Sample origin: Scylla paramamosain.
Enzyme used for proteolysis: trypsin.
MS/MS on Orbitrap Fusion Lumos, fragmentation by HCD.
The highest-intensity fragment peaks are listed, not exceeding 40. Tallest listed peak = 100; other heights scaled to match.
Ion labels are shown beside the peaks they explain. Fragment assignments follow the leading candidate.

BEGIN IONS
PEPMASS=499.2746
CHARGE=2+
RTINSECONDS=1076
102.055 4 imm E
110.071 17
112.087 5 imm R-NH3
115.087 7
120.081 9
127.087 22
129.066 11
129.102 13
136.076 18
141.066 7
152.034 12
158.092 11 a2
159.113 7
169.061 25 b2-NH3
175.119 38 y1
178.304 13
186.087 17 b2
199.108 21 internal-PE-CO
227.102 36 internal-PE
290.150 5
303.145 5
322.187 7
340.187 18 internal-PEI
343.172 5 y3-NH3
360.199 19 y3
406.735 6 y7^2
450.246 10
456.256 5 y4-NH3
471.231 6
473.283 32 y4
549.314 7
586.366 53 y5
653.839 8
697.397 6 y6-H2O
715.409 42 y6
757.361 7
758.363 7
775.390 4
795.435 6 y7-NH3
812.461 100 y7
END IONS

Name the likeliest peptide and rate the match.
GQPEILGQR [very high, 99%]